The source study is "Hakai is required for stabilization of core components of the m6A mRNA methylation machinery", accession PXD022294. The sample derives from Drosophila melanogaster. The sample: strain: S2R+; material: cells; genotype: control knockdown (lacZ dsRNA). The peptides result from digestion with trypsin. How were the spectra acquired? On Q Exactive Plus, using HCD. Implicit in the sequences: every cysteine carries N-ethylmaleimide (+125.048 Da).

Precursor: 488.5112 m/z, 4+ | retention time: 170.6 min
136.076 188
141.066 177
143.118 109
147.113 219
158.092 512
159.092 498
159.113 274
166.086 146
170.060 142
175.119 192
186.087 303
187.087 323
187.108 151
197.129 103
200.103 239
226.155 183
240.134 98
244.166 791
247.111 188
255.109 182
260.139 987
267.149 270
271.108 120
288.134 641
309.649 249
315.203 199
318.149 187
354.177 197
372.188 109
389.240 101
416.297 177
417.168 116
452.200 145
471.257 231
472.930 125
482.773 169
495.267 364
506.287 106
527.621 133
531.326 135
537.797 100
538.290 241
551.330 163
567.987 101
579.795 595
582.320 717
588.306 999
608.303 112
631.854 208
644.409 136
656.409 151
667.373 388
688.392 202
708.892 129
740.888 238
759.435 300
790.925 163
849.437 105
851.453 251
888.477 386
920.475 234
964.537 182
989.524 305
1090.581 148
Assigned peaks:
mz,ion
136.076,imm Y
147.113,y1+
158.092,a2+
186.087,b2+
226.155,y2-H2O+
244.166,y2+
255.109,b3-H2O+
315.203,y3+
318.149,internal-VM[Oxidation]A
354.177,b4-H2O+
372.188,b4+
471.257,b5+
482.773,y8++
538.290,y9-NH3++
551.330,y5+
582.320,y10++
631.854,y11++
667.373,y12++
688.392,y6+
708.892,y13-CH4SO++
740.888,y13++
851.453,y7+
964.537,y8+
Candidate sequences:
  NASVVM[Oxidation]AVAQLYHHVAPK (near certain, 99%)
Chemical formula: C87H139N25O24S
Matched intensity: 38%
Bonds covered: 13 of 17
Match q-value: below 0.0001
Precursor neutral mass: 1950.016 Da